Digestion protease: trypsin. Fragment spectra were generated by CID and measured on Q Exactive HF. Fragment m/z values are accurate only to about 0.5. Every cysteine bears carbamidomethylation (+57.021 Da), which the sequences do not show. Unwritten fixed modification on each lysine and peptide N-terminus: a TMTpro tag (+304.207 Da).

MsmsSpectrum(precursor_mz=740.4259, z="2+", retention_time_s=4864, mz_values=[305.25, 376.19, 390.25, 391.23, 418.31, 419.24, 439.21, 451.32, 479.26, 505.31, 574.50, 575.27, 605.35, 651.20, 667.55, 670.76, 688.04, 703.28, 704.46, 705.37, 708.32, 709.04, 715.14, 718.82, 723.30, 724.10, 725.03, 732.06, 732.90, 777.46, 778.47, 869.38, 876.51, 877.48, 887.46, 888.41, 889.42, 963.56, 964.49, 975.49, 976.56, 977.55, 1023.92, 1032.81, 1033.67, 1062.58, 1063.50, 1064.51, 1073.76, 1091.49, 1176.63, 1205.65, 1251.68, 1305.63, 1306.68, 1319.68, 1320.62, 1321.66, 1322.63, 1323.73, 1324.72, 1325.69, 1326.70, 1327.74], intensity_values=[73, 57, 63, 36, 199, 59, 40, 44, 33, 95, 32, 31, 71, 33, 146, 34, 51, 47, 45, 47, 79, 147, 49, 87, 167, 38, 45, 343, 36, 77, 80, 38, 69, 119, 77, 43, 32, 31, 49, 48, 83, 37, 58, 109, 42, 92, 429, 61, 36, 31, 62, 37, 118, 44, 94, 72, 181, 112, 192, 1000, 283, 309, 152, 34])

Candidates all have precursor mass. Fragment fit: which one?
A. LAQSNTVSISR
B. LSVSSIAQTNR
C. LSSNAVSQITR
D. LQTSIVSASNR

(C)
Matched b and y ions by option: 4 for A, 9 for B, 11 for C and 5 for D.

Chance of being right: 99%
Labelled peaks:
703.28  y6
975.49  y9
1062.58  y10
418.31  b1
505.31  b2
777.46  b5
876.51  b6
963.56  b7
1091.49  b8
1305.63  b10
574.50  b3-18
390.25  a1
419.24  b1 iso1